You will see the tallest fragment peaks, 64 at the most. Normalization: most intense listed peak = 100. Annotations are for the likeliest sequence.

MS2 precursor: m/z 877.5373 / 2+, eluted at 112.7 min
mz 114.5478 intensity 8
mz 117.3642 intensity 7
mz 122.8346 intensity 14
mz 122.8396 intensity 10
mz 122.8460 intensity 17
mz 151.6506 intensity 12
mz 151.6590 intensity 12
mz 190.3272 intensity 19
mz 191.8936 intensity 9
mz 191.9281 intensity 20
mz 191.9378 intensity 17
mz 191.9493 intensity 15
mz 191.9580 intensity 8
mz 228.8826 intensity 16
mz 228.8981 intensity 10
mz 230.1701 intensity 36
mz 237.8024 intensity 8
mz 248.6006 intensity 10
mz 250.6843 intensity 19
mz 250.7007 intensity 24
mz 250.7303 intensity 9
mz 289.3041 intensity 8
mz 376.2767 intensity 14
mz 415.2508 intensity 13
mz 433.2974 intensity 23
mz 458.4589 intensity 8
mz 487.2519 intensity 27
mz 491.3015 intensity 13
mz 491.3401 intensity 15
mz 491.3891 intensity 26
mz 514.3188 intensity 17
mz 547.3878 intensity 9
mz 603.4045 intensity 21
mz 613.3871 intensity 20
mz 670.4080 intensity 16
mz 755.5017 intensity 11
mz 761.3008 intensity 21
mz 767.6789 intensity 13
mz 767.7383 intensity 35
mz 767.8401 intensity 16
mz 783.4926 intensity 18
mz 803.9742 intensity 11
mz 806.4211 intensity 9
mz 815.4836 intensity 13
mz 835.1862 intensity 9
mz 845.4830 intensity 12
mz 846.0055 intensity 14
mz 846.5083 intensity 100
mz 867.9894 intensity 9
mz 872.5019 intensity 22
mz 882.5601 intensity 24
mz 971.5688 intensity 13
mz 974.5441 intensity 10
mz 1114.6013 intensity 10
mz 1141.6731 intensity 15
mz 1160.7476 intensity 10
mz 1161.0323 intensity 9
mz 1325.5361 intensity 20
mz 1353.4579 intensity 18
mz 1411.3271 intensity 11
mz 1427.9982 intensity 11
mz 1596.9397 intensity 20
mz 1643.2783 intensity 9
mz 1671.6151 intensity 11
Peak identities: 376.2767 y1, 433.2974 y2, 603.4045 y4, 815.4836 y6, 872.5019 y7, 971.5688 y8, 1141.6731 y10, 415.2508 b2, 514.3188 b3, 613.3871 b4, 670.4080 b5, 783.4926 b6, 882.5601 b7, 755.5017 a6, 230.1701 whole tag
Possible sequences:
- [+229.1629]-GQVVGLVGPN[+0.9840]GIGK[+229.1629]: 0.98
Precursor mass error: +5.5 ppm
Matched intensity: 27%
Cleavages seen: 10 of 13
Residues whose order the peaks leave open: G1-Q2, P9-N10, G11-I12

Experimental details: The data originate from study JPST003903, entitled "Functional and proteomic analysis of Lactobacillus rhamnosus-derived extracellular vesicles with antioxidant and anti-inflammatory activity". The specimen is from Lacticaseibacillus rhamnosus. Vesicles lysed in 8 M urea, reduced with DTT, alkylated with iodoacetamide, trypsin digested, C18 desalted, TMT 6-plex labelled and pooled; nano-LC on PepMap C18 50 cm, 180 min gradient, Orbitrap Exploris 480. Conditions of this sample: strain: BS-Pro-8 (KCTC 15876BP); material: bacterial vesicles (extracellular vesicles and cell-derived vesicles, pooled); method: TMT 6-plex, nano-LC C18, Orbitrap Exploris 480; tmt channels: extracellular vesicles and cell-derived vesicles. Cleaved with trypsin. Note that fragmentation was by HCD.